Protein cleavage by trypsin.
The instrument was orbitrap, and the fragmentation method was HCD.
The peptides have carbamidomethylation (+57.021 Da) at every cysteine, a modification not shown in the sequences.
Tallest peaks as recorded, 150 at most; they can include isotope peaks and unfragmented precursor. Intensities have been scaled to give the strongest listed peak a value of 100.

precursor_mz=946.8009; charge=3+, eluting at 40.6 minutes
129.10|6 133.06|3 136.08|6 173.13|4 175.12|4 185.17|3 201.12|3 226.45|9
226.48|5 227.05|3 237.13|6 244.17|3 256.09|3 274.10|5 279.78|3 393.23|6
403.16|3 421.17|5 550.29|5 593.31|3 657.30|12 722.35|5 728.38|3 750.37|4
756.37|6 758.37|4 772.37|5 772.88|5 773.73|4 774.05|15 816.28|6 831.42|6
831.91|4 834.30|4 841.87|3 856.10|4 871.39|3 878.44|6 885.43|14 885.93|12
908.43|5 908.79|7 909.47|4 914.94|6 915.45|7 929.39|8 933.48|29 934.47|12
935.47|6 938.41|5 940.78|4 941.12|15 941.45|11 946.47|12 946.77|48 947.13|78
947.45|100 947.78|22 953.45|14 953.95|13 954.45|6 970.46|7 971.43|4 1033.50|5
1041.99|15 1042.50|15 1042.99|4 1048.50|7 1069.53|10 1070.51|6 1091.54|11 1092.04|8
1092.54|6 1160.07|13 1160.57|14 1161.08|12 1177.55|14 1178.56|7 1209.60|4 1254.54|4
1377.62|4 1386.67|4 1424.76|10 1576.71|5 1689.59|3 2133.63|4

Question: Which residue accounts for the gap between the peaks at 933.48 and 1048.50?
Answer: Gap 115.02: aspartate (D), residue mass 115.03.

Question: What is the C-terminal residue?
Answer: That is arginine (R).

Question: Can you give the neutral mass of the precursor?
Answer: Result 2837.381 Da; calc: (m/z − 1.00728) × 3.

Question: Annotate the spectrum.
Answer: y1 (175.12); y3 (393.23); y9 (933.48); y10 (1048.50); y11 (1177.55); y14 2+ (772.37); y16 2+ (885.43); y19 2+ (1041.99); y20 2+ (1091.54); y21 2+ (1160.07); y22 2+ (1209.60); b3 (274.10); b4 (421.17); b6 (657.30); b7 (756.37); b8 (871.39); b9 (970.46); b10 (1069.53); b15 2+ (831.42); b17 2+ (953.45); y9-H2O (915.45); y19-NH3 2+ (1033.50); b3-H2O (256.09); b4-H2O (403.16); b14-H2O 2+ (758.37); precursor-H2O 3+ (940.78); precursor-NH3 3+ (941.12); internal-VH (237.13); internal-PETHK (593.31); y16 2+ isotope (885.93); y9 isotope (934.47); y9 2nd isotope (935.47); b17 2+ isotope (953.95); b17 2+ 2nd isotope (954.45); y19 2+ isotope (1042.50); y19 2+ 2nd isotope (1042.99); y20 2+ isotope (1092.04); y20 2+ 2nd isotope (1092.54); y21 2+ isotope (1160.57); y21 2+ 2nd isotope (1161.08); y11 isotope (1178.56)

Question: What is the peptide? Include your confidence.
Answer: DGTFVHVDVVPETHKEDPTGIGDAFR, probable